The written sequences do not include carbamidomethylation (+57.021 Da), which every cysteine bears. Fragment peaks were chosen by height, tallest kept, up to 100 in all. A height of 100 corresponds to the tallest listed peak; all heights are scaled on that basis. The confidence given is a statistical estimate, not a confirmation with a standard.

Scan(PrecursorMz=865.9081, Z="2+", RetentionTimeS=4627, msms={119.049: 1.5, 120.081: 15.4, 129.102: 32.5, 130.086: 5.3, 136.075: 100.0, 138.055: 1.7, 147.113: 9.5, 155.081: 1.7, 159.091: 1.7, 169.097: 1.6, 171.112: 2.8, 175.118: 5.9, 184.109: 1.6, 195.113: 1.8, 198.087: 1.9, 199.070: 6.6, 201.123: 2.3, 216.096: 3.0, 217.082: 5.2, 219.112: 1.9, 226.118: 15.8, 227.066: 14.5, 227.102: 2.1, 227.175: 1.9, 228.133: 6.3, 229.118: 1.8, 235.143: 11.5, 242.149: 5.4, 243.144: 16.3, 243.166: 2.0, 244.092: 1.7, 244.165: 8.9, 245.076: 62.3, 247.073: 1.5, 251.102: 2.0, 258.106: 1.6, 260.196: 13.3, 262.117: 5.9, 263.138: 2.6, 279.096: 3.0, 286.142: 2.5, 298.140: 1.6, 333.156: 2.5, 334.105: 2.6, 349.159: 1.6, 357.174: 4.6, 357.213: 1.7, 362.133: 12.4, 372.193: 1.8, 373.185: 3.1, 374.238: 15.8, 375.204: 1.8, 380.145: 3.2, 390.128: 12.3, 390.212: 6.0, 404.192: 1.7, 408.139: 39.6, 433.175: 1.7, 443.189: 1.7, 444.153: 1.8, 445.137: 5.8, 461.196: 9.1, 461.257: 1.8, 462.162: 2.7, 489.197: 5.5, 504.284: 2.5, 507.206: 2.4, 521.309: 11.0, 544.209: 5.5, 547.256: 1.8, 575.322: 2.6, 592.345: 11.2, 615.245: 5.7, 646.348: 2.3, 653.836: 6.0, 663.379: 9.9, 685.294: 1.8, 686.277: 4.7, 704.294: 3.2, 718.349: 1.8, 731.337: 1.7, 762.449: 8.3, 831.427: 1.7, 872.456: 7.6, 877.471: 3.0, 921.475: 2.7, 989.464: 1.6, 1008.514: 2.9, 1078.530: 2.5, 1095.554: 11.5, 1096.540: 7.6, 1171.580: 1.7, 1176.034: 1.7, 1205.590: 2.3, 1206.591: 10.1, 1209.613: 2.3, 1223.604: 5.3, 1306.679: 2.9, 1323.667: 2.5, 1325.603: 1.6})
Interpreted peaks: 260.196 is y2 +KI; 374.238 is y3 +N; 521.309 is y4 +F; 592.345 is y5 +A; 663.379 is y6 +A; 762.449 is y7 +V; 877.471 is y8 +D; 1008.514 is y9 +M; 1095.554 is y10 +S; 1223.604 is y11 +Q; 245.076 is b2 +ED; 408.139 is b3 +Y; 507.206 is b4 +V; 243.166 is y2-NH3; 357.213 is y3-NH3; 504.284 is y4-NH3; 575.322 is y5-NH3; 646.348 is y6-NH3; 1078.530 is y10-NH3; 1205.590 is y11-H2O; 227.066 is b2-H2O; 390.128 is b3-H2O; 489.197 is b4-H2O; 217.082 is a2; 380.145 is a3; 171.112 is VA internal; 198.087 is QS-H2O internal; 216.096 is QS internal; 219.112 is AF internal; 228.133 is VQ internal; 235.143 is YV-CO internal; 242.149 is VAA internal; 243.144 is NK internal; 247.073 is MD internal; 251.102 is DY-CO internal; 262.117 is FN internal; 263.138 is YV internal; 279.096 is DY internal; 333.156 is AFN internal; 334.105 is SMD internal; 357.174 is DVAA internal; 390.212 is FNK internal; 404.192 is AAFN internal; 433.175 is SMDV internal; 462.162 is QSMD internal; 120.081 is Imm-F; 136.075 is Imm-Y; 1206.591 is y11-H2O iso1
Call: EDYVQSMDVAAFNKI with an M+1 precursor (prob. 0.90)
PTMs: none
Monoisotopic mass: 1728.8029 Da
Share of listed intensity explained: 68%
Cleavages seen: 12 of 14
Protein: Elongation factor 1-beta (EEF1B2, P24534)
Residues: 211-225

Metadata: Sample source (organism): Homo sapiens. The experiment used HCD for fragmentation.